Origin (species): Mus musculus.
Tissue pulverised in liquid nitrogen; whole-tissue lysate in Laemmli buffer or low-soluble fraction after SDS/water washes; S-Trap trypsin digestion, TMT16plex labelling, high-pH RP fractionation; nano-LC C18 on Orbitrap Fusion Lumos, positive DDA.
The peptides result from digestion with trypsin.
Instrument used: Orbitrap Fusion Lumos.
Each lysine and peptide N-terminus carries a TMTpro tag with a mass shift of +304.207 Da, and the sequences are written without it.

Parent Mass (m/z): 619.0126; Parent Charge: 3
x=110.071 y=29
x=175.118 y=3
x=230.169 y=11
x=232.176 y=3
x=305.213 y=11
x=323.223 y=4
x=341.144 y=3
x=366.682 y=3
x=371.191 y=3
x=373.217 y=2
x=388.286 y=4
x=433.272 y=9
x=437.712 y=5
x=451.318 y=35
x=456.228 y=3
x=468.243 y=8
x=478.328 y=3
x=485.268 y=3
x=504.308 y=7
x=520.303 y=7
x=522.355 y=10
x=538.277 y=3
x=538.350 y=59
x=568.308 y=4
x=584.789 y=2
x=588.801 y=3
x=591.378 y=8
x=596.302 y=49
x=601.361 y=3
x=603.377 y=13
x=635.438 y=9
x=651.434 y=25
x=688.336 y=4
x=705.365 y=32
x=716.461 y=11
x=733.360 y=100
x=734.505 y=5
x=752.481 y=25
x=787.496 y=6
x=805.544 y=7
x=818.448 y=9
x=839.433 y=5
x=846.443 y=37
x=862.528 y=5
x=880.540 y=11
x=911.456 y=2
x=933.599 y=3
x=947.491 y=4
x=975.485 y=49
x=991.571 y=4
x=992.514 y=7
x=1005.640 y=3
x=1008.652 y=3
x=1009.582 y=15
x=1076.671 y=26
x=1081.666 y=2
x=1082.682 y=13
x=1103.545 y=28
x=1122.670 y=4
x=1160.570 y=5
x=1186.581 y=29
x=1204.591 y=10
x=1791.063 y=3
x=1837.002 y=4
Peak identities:
- y1+, 451.318
- y2+, 538.350
- y3+, 651.434
- y4+, 752.481
- y5+, 880.540
- y6+, 1009.582
- y7+, 1122.670
- b1+, 468.243
- b2+, 596.302
- b3+, 733.360
- b4+, 846.443
- b5+, 975.485
- b6+, 1103.545
- b7+, 1204.591
- y5-H2O+, 862.528
- y6-H2O+, 991.571
- b7-H2O+, 1186.581
- a2+, 568.308
- a3+, 705.365
- a4+, 818.448
- a5+, 947.491
- internal LEQ, 371.191
- imm(H), 110.071
- cleaved tag, 305.213
Top candidate: M(+31.99)QHLEQTLSK
Certainty: 0.90
Also possible: none close
Modified residues: dioxidation on M1
Elemental formula: C67[13C]14H137N17[15N]4O25S
Calculated monoisotopic mass: 1854.0166 Da
Precursor mass error: -0.4 ppm
Explained intensity: 72%
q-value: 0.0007
Precursor neutral mass: 1854.016 Da